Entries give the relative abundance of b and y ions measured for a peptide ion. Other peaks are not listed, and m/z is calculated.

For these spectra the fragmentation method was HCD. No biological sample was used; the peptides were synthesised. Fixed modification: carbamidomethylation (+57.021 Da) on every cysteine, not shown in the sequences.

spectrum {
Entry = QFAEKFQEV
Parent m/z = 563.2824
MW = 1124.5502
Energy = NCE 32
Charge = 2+
Peak m/z|RA|Ion
118.09|98|y1
247.13|16|y2
276.13|86|b2
347.17|20|b3
375.19|14|y3
376.19|8|b6++
440.22|20|b7++
504.74|30|b8++
522.26|12|y4
604.31|42|b5
650.35|64|y5
751.38|52|b6
779.39|38|y6
850.43|100|y7
997.50|16|y8
1008.48|6|b8
}

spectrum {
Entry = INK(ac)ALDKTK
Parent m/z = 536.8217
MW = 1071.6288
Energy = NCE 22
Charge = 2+
Peak m/z|RA|Ion
147.11|22|y1
228.13|22|b2
248.16|14|y2
376.26|62|y3
398.24|38|b3
423.26|21|y7++
469.28|20|b4
480.28|100|y8++
491.28|18|y4
582.36|4|b5
604.37|22|y5
675.40|55|y6
697.39|48|b6
845.51|45|y7
926.53|19|b8
959.55|15|y8
}

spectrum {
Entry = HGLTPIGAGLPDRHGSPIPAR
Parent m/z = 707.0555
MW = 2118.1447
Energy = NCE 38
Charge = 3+
Peak m/z|RA|Ion
175.12|64|y1
195.09|100|b2
308.17|30|b3
343.21|16|y3
409.22|18|b4
417.73|3|y8++
495.78|33|y9++
553.35|13|y5
601.82|11|y11++
686.88|9|y13++
697.40|14|y7
722.39|26|y14++
750.91|20|y15++
804.44|4|b9
807.45|9|y16++
834.46|20|y8
855.97|78|y17++
906.50|23|y18++
963.04|18|y19++
990.56|6|y9
991.55|45|y20++
}

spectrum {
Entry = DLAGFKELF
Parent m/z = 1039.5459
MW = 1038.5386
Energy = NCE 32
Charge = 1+
Peak m/z|RA|Ion
166.09|4|y1
229.12|27|b2
279.17|4|y2
300.16|30|b3
357.18|76|b4
504.25|29|b5
536.31|38|y4
632.34|8|b6
683.38|6|y5
740.40|7|y6
761.38|100|b7
811.43|5|y7
874.47|31|b8
924.52|2|y8
}

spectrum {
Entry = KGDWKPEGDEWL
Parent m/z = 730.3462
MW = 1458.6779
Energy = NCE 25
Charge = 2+
Peak m/z|RA|Ion
132.10|4|y1
186.12|3|b2
301.15|46|b3
318.18|29|y2
447.22|3|y3
449.72|2|b8++
487.23|15|b4
507.24|11|b9++
571.76|31|b10++
615.32|50|b5
664.80|100|b11++
841.42|9|b7
845.37|42|y7
973.46|7|y8
1013.47|12|b9
1142.51|37|b10
1159.54|19|y9
1328.59|3|b11
1331.59|7|y11
}

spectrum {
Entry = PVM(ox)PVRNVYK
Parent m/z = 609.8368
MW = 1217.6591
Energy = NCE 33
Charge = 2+
Peak m/z|RA|Ion
147.11|57|y1
197.13|63|b2
310.18|25|y2
344.16|46|b3
405.72|11|b7++
438.26|5|y7++
455.25|18|b8++
511.78|35|y8++
561.31|25|y9++
810.43|7|b7
875.51|100|y7
909.50|15|b8
1022.55|30|y8
1072.56|11|b9
1121.61|8|y9
}

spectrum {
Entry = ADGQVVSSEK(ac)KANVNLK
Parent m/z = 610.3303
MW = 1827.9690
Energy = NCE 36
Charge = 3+
Peak m/z|RA|Ion
147.11|42|y1
187.07|50|b2
244.09|7|b3
260.20|20|y2
372.15|16|b4
374.24|20|y3
473.31|5|y4
478.80|30|y8++
543.32|6|y9++
586.84|34|y10++
587.35|27|y5
630.35|100|y11++
658.39|47|y6
679.89|94|y12++
729.42|27|y13++
786.48|41|y7
956.59|20|y8
1085.63|14|y9
1172.66|19|y10
1259.70|26|y11
1358.76|6|y12
}

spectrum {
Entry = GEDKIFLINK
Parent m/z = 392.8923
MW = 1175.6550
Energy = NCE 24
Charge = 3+
Peak m/z|RA|Ion
147.11|31|y1
187.07|32|b2
187.62|5|y3++
244.17|10|y4++
261.16|83|y2
317.70|10|y5++
374.24|100|y3
430.19|19|b4
438.29|17|y7++
487.32|83|y4
495.80|99|y8++
543.28|52|b5
634.39|57|y5
690.35|58|b6
747.48|35|y6
803.43|12|b7
}

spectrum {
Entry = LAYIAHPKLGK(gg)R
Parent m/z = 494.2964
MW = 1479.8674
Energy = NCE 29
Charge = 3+
Peak m/z|RA|Ion
175.12|3|y1
185.13|17|b2
348.19|5|b3
406.76|7|y6++
474.28|3|y3
475.29|11|y7++
510.81|19|y8++
567.35|26|y9++
587.36|2|y4
648.88|100|y10++
684.40|64|y11++
715.46|2|y5
812.51|44|y6
949.57|4|y7
1020.61|4|y8
}